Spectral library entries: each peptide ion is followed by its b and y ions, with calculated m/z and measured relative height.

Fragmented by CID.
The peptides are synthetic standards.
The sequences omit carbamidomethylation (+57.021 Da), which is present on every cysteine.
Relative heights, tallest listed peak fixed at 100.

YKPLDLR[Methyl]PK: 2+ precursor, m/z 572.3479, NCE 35
244.166;1% y_2
292.166;22% b_2
414.282;1% y_3
426.769;31% y_7 2+
490.816;3% y_8 2+
499.295;1% b_8 2+
527.366;14% y_4
617.329;7% b_5
642.393;4% y_5
755.477;2% y_6
852.530;100% y_7
900.530;3% b_7
997.583;2% b_8

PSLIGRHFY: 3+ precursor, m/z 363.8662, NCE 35
182.081;49% y_1
185.092;9% b_2
298.176;31% b_3
329.150;40% y_2
340.169;9% y_5 2+
381.224;63% b_7 2+
396.711;17% y_6 2+
411.260;6% b_4
453.253;49% y_7 2+
454.759;63% b_8 2+
466.208;6% y_3
496.769;100% y_8 2+
624.383;3% b_6
679.331;9% y_5
761.442;6% b_7
792.415;6% y_6

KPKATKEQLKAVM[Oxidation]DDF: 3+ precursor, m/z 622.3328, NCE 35
226.155;10% b_2
281.113;10% y_2
392.240;5% b_7 2+
456.269;10% b_8 2+
477.734;5% y_8 2+
512.811;35% b_9 2+
526.335;15% b_5
541.763;15% y_9 2+
543.176;30% y_4
576.859;20% b_10 2+
606.284;20% y_10 2+
612.377;5% b_11 2+
654.430;20% b_6
661.911;50% b_12 2+
713.281;10% y_6
720.856;5% y_12 2+
735.429;50% b_13 2+
756.374;20% y_13 2+
783.472;10% b_7
792.943;55% b_14 2+
820.422;45% y_14 2+
841.376;40% y_7
850.456;100% b_15 2+
868.948;95% y_15 2+
954.460;10% y_8

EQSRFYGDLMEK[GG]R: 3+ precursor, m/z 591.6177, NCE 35
175.119;5% y_1
209.132;3% y_2 2+
258.108;2% b_2
273.653;2% y_3 2+
339.174;26% y_4 2+
395.716;27% y_5 2+
406.190;3% b_6 2+
417.257;37% y_2
453.229;8% y_6 2+
481.740;15% y_7 2+
492.215;5% b_8 2+
501.242;3% b_4
546.299;94% y_3
548.757;37% b_9 2+
563.271;17% y_8 2+
614.277;6% b_10 2+
636.806;6% y_9 2+
648.310;10% b_5
677.340;100% y_4
678.798;35% b_11 2+
714.856;4% y_10 2+
758.372;31% y_11 2+
790.424;13% y_5
799.867;3% b_12 2+
811.373;4% b_6
822.402;4% y_12 2+
868.395;3% b_7
905.451;4% y_6
962.472;11% y_7
983.422;11% b_8
1096.506;7% b_9

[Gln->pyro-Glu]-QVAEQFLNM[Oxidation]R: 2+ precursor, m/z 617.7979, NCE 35
282.145;6% b_3
322.154;12% y_2
348.679;1% y_5 2+
411.187;18% b_4
412.708;10% y_6 2+
436.197;100% y_3
477.229;20% y_7 2+
512.748;23% y_8 2+
539.246;21% b_5
549.281;47% y_4
562.282;1% y_9 2+
686.314;71% b_6
696.350;63% y_5
799.398;48% b_7
824.408;34% y_6
913.441;3% b_8
953.451;1% y_7
1060.477;6% b_9

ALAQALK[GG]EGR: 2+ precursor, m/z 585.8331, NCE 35
175.119;3% y_1
185.128;6% b_2
232.140;9% y_2
256.166;6% b_3
358.706;4% y_5 2+
361.183;24% y_3
384.224;9% b_4
455.261;12% b_5
458.254;9% y_7 2+
470.267;1% b_8 2+
493.773;100% y_8 2+
498.777;2% b_9 2+
550.315;8% y_9 2+
568.345;39% b_6
603.321;36% y_4
716.405;30% y_5
787.442;32% y_6
810.483;13% b_7
915.501;11% y_7
939.526;9% b_8
986.538;12% y_8
996.547;4% b_9

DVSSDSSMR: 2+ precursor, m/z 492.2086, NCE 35
215.103;25% b_2
302.135;6% b_3
306.159;1% y_2
385.161;9% y_7 2+
389.167;1% b_4
393.191;4% y_3
434.695;1% y_8 2+
480.223;9% y_4
504.194;4% b_5
591.226;3% b_6
595.250;10% y_5
682.282;14% y_6
769.315;100% y_7
809.298;1% b_8

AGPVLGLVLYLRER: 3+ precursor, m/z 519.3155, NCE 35
325.187;7% b_4
438.271;40% b_5
531.327;13% y_8 2+
559.838;100% y_9 2+
616.380;93% y_10 2+
665.914;33% y_11 2+
714.440;80% y_12 2+
742.951;13% y_13 2+

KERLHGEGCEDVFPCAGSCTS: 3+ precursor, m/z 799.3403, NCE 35
332.698;1% b_5 2+
367.128;2% y_3
454.160;1% y_4
511.182;2% y_5
582.219;3% y_6
598.777;2% b_10 2+
656.291;10% b_11 2+
664.389;2% b_5
705.825;33% b_12 2+
721.410;2% b_6
742.249;3% y_7
779.359;100% b_13 2+
827.886;4% b_14 2+
839.302;34% y_8
907.901;11% b_15 2+
943.420;21% b_16 2+
971.930;4% b_17 2+
986.371;12% y_9
1015.446;18% b_18 2+
1085.439;1% y_10
1095.462;14% b_19 2+
1145.986;3% b_20 2+

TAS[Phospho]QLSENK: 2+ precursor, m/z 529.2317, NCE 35
173.092;20% b_2
261.156;26% y_2
340.090;9% b_3
390.198;19% y_3
443.189;9% y_7 2+
468.149;5% b_4
477.230;100% y_4
478.708;17% y_8 2+
581.233;12% b_5
590.314;30% y_5
668.265;4% b_6
718.373;14% y_6
797.308;7% b_7
885.371;78% y_7
911.351;12% b_8

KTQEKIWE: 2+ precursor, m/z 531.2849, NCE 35
230.150;5% b_2
334.140;50% y_2
358.208;4% b_3
364.719;2% b_6 2+
416.714;1% y_6 2+
447.224;5% y_3
457.758;100% b_7 2+
467.237;22% y_7 2+
487.251;19% b_4
575.319;12% y_4
615.346;23% b_5
704.361;12% y_5
728.430;60% b_6
832.420;22% y_6
914.509;7% b_7
933.468;62% y_7

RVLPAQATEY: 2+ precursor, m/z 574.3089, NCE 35
182.081;28% y_1
256.177;3% b_2
311.124;14% y_2
333.208;6% b_6 2+
369.261;100% b_3
412.171;19% y_3
419.251;19% b_8 2+
466.314;11% b_4
483.209;17% y_4
483.772;78% b_9 2+
537.351;11% b_5
611.267;8% y_5
665.409;28% b_6
736.446;39% b_7
779.357;72% y_7
837.494;44% b_8
892.441;3% y_8
966.537;69% b_9

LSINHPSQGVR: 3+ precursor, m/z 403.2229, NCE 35
201.123;11% b_2
322.180;7% y_6 2+
331.209;1% y_3
390.709;5% y_7 2+
439.230;1% b_8 2+
447.731;18% y_8 2+
504.273;100% y_9 2+
547.789;46% y_10 2+
565.309;3% b_5
643.352;4% y_6